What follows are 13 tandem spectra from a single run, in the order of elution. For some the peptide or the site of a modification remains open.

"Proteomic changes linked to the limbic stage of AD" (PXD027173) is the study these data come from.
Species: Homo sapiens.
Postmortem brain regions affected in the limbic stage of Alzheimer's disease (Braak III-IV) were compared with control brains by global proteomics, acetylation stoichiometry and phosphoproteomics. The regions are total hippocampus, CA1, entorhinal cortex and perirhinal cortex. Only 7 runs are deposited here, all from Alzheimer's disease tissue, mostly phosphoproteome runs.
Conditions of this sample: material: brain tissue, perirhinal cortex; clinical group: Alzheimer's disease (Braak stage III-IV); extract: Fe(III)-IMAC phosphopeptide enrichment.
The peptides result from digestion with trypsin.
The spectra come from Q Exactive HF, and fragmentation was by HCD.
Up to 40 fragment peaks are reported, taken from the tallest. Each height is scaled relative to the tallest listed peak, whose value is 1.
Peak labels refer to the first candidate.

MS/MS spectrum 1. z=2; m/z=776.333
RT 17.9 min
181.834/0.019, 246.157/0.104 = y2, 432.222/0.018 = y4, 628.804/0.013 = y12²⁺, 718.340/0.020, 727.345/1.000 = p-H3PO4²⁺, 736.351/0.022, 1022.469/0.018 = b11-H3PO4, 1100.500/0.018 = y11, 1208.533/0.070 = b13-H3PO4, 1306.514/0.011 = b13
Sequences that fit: {"AGS[+79.9663]RPQSPSGDADAR": 0.90}
Mods: phosphorylation on S3 | Protein match: Kelch repeat and BTB domain-containing protein 11 (KBTBD11, O94819)

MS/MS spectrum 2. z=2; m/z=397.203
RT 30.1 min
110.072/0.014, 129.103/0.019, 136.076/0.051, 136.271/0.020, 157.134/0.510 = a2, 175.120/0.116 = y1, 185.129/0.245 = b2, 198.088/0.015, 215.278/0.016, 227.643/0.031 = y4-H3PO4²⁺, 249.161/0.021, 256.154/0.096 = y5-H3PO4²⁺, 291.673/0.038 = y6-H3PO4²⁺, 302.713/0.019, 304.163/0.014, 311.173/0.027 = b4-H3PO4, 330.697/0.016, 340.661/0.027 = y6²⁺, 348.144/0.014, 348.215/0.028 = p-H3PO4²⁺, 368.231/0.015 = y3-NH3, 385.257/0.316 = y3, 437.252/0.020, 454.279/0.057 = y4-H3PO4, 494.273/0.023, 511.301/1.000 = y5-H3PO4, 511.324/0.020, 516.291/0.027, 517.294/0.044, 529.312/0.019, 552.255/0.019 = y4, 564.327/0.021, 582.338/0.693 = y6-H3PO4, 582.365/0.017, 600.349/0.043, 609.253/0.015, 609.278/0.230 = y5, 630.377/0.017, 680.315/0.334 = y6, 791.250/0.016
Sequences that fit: {"LAGS[+79.9663]PIR": 0.99}
Mods: phosphorylation on S4 | Protein match: MAP kinase-activating death domain protein (MADD, Q8WXG6)

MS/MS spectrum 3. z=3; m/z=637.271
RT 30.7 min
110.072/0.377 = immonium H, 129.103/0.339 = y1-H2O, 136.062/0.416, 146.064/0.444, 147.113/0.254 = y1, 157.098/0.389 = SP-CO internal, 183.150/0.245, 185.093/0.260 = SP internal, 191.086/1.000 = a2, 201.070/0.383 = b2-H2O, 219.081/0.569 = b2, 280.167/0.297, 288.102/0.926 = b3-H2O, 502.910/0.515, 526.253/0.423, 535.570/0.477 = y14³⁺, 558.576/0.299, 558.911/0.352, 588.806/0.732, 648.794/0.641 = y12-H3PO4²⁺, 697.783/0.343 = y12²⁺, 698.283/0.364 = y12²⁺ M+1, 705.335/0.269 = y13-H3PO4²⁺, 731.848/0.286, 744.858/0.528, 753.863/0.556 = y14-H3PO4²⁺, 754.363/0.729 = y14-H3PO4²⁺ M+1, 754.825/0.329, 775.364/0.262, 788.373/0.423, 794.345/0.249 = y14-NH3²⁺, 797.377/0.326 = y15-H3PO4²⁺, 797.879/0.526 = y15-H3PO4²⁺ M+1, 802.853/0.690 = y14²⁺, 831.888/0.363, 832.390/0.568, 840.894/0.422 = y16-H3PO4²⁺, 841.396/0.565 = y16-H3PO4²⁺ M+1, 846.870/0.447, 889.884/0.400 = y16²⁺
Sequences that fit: {"MSSPLASSHNSQTS[+79.9663]MHK": 0.35, "MSSPLASSHNS[+79.9663]QTSMHK": 0.20, "MSSPLAS[+79.9663]SHNSQTSMHK": 0.15, "MSSPLASSHNSQT[+79.9663]SMHK": 0.10}
The fragments leave the site open.

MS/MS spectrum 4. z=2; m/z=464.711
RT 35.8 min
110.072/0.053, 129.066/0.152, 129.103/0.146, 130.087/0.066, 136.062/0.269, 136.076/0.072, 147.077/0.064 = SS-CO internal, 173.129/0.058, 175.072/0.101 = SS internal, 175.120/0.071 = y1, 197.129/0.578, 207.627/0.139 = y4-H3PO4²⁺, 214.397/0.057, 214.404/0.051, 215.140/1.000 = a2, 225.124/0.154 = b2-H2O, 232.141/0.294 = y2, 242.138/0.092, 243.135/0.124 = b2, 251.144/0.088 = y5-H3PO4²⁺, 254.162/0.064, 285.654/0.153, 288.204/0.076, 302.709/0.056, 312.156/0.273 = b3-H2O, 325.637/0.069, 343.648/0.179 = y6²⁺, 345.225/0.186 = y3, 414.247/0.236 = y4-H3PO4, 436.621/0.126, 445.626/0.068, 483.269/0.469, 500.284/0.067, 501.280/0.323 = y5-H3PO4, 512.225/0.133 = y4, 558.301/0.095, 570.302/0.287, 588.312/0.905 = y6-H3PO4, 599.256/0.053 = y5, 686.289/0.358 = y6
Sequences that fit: {"EISSS[+79.9663]LGR": 0.99}
Mods: phosphorylation on S5 | Protein match: A-kinase anchor protein 6 (AKAP6, Q13023)

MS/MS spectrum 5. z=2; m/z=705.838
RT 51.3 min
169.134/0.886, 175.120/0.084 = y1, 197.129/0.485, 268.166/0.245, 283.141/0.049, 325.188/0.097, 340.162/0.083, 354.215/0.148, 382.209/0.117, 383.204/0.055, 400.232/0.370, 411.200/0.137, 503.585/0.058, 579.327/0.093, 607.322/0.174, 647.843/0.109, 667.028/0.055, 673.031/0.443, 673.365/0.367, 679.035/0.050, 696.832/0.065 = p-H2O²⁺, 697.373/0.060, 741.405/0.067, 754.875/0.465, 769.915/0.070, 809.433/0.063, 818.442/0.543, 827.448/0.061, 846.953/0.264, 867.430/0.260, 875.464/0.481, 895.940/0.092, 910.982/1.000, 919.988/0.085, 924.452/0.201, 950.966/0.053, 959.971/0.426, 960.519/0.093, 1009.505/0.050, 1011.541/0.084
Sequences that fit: {"QEVTGSSAVS[+79.9663]PIR": 0.20, "QEVT[+79.9663]GSSAVSPIR": 0.15, "NGGSESLFRQC[+57.0215]R": 0.10, "QEVTGS[+79.9663]SAVSPIR": 0.05}

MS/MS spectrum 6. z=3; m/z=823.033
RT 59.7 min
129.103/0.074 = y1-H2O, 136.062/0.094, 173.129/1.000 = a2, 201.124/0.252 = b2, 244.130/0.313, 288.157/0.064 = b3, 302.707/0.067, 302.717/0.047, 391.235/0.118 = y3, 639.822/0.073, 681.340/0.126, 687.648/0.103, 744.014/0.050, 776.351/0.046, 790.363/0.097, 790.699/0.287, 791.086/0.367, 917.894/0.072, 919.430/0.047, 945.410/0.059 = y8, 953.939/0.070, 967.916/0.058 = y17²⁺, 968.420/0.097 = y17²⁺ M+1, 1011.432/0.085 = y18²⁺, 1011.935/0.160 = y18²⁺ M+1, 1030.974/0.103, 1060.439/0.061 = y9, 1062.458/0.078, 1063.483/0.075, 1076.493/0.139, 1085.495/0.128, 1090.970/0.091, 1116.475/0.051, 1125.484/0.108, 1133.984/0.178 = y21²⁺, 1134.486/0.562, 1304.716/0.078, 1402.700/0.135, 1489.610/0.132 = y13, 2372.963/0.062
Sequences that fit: {"SISGTSTSEKPNSMDTANTS[+79.9663]PFK": 0.75, "SISGTSTSEKPNSMDTANT[+79.9663]SPFK": 0.10, "SISGTSTSEKPNSMDT[+79.9663]ANTSPFK": 0.05}
The fragments leave the site open.
Protein match: Ras GTPase-activating protein nGAP (RASAL2, Q9UJF2)

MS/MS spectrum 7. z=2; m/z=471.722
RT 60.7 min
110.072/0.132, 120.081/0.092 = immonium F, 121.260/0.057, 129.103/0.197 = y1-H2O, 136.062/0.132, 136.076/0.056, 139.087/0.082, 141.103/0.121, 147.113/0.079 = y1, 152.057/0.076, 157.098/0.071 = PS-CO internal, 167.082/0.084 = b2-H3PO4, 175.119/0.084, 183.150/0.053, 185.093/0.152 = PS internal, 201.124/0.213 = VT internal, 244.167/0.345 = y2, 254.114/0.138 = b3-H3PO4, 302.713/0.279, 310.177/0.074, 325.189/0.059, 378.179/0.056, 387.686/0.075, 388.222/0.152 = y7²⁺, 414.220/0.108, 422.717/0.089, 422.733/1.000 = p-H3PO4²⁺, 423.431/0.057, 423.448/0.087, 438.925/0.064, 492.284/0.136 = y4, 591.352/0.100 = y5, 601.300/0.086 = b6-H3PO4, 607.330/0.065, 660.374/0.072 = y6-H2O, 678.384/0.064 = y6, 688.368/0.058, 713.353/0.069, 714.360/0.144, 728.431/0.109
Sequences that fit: {"S[+79.9663]PSVTFPK": 0.98}
Mods: phosphorylation on S1 | Protein match: Nicolin-1 (NICN1, Q9BSH3)

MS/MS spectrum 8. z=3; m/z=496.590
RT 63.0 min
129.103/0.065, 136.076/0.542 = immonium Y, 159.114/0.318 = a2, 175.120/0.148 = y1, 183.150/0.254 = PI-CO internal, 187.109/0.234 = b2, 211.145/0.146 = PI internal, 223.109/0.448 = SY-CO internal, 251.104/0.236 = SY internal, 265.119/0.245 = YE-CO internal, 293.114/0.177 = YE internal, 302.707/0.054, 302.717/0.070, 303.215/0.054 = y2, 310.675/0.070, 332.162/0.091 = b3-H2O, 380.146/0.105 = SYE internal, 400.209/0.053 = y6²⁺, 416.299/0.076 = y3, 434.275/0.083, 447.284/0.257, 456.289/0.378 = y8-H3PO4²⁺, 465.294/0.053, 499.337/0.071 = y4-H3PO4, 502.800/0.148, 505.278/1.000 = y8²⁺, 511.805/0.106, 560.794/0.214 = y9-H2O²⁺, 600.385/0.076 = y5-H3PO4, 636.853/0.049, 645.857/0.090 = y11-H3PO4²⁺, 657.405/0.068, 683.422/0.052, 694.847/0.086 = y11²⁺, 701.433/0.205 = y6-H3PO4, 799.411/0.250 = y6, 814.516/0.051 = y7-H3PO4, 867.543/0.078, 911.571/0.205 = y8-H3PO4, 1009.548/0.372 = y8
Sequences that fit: {"VSYEPITTT[+79.9663]LKR": 0.90, "VSYEPITT[+79.9663]TLKR": 0.10}
The fragments leave the site open.
Mods: phosphorylation on T9

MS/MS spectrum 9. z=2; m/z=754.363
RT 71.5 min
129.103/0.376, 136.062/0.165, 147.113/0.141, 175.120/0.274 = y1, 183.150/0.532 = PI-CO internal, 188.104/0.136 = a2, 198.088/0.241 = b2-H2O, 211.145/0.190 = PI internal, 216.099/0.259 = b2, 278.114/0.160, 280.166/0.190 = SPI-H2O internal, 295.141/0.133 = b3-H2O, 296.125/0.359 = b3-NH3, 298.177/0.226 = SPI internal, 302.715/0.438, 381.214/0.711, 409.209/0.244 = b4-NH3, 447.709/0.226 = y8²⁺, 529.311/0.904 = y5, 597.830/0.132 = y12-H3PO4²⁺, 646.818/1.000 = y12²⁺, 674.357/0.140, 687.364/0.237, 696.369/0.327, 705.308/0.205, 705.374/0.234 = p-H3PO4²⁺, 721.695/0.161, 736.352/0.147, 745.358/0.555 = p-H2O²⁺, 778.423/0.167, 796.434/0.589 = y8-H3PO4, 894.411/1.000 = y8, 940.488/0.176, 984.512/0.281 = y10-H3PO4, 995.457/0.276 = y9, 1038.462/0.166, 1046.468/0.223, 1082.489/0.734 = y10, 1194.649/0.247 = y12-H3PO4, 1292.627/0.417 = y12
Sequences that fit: {"QSPISTPTS[+79.9663]PGSLR": 0.85, "QSPISTPT[+79.9663]SPGSLR": 0.05}
The fragments leave the site open.
Mods: phosphorylation on S9 | Protein match: Neuronal migration protein doublecortin (DCX, O43602)

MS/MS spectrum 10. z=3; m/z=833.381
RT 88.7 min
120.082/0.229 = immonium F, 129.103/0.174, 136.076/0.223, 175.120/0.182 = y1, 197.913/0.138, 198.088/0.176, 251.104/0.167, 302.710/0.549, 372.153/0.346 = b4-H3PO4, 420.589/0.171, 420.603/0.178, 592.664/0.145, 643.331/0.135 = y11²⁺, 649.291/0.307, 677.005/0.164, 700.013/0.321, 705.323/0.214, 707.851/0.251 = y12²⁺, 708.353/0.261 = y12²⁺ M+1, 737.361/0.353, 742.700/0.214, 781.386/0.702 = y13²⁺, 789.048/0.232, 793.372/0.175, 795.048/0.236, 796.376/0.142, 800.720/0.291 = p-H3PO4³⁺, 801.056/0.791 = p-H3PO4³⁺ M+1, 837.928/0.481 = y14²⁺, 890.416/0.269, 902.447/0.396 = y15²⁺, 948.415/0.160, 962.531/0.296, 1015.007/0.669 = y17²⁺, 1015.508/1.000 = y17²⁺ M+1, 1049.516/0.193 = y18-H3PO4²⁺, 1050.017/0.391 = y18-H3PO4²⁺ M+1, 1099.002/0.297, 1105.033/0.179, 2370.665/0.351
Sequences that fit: {"SSQS[+79.9663]PQELFEISRPQSPESER": 0.90}
Mods: phosphorylation on S4 | Protein match: Voltage-gated delayed rectifier potassium channel KCNH1 (KCNH1, O95259)

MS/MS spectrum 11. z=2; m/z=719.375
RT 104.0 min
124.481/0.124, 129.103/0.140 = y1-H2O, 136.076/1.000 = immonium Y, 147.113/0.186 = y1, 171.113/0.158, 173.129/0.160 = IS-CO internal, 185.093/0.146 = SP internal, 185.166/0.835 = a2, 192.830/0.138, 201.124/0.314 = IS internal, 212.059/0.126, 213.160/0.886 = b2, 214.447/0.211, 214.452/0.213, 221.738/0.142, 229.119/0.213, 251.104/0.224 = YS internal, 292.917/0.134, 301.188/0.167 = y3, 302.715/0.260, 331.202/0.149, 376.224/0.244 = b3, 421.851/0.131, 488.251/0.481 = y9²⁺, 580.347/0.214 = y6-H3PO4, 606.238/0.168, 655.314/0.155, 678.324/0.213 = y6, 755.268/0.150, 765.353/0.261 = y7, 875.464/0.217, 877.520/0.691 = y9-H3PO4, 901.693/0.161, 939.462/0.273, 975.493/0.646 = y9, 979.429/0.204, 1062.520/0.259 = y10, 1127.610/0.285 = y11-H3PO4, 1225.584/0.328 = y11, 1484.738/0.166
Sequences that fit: {"VLYSPISPLS[+79.9663]PGK": 0.99}
Mods: phosphorylation on S10 | Protein match: Protein piccolo (PCLO, Q9Y6V0)

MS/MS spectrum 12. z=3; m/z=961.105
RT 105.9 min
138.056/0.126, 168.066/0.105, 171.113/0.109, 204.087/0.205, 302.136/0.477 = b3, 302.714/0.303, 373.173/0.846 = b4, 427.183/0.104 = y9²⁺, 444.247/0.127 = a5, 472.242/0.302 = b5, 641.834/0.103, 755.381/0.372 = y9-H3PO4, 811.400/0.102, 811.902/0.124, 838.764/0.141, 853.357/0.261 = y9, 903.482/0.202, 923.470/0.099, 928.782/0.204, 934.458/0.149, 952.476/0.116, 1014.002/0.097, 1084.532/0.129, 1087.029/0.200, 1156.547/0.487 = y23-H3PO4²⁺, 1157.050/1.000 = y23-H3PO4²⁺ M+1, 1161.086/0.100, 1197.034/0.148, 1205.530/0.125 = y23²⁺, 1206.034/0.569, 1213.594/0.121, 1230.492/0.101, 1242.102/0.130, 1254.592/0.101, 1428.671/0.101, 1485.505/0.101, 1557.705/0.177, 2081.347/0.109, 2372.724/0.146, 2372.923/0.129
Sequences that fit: {"SDVAVPLTLHGYSDLDSEEPGTGGAAS[+79.9663]R": 0.45, "SDVAVPLTLHGYSDLDSEEPGT[+79.9663]GGAASR": 0.15}
The fragments leave the site open.

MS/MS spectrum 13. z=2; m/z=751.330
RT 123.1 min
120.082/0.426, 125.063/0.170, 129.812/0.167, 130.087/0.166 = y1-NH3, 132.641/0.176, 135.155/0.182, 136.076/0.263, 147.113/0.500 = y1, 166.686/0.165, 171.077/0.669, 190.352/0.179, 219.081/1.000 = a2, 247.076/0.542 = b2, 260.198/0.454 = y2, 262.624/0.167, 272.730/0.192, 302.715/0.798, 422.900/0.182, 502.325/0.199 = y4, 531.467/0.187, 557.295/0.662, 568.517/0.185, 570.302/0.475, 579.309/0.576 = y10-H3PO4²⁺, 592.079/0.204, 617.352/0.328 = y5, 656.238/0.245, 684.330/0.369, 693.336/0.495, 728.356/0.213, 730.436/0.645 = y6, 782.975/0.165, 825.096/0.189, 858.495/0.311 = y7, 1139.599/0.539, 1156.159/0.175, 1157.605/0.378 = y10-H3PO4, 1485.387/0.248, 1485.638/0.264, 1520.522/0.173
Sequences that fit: {"DMTS[+79.9663]EQLDEILK": 0.75, "DMT[+79.9663]SEQLDEILK": 0.20}
The fragments leave the site open.
Protein match: Sodium/potassium-transporting ATPase subunit alpha-2 (ATP1A2, P50993)